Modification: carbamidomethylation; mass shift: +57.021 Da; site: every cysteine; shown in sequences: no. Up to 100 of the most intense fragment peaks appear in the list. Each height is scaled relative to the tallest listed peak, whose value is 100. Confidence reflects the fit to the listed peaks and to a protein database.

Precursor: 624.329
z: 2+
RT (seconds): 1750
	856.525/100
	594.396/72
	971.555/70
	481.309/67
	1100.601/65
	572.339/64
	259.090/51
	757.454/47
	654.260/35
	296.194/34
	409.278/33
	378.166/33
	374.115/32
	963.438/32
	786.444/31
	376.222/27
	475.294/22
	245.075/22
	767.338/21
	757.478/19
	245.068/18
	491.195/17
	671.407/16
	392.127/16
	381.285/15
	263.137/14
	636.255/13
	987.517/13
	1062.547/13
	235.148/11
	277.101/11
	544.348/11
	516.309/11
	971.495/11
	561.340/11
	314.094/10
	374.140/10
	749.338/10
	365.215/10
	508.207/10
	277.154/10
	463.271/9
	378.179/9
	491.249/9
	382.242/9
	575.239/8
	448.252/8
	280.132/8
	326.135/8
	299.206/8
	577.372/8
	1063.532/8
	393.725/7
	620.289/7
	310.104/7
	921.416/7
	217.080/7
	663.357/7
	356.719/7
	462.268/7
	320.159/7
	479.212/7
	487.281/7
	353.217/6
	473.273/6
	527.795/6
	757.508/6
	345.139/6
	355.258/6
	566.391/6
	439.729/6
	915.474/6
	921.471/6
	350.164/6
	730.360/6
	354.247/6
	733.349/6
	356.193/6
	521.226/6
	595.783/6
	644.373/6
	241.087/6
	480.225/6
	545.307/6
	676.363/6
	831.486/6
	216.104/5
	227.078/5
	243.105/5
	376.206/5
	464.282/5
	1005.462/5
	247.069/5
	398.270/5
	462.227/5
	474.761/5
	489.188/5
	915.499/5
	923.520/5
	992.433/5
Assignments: 856.53 b8 | 594.40 b6 | 971.56 b9 | 481.31 b5 | 1100.60 b10 | 572.34 internal PVVIY | 259.09 y2-H2O | 757.45 b7 | 654.26 y5 | 296.19 internal PVV | 409.28 internal PVVI | 378.17 internal YVD | 374.12 y3-H2O | 376.22 internal VIY | 245.08 internal DE | 767.34 y6 | 491.20 y4 | 671.41 internal PVVIYV | 392.13 y3 | 263.14 internal YV | 636.26 y5-H2O | 277.10 y2 | 749.34 y6-H2O | 365.22 b4-NH3 | 277.15 internal IY | 491.25 internal IYVD | 382.24 b4 | 577.37 b6-NH3 | 217.08 internal DE-CO | 354.25 a4 | 464.28 b5-NH3
Possible sequences:
1) GKPVVIYVDEE | 99%
Modified residues: none; Elemental formula: C57H90N12O19; Monoisotopic mass: 1246.6445 Da; Intensity explained: 61%; Protein: Uncharacterized protein (CCNA_00923, A0A0H3C4Y4); Protein positions: 98-108; Observed mass: 1246.643 Da; Cleavage: one end was not made by the enzyme; Stretches of unproven order: G1-V4

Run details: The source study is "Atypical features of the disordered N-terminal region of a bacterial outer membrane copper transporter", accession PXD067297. Source species: Caulobacter vibrioides NA1000. The sample: strain: NA1000; medium: PYE. Digested with trypsin. Spectra from timsTOF Pro.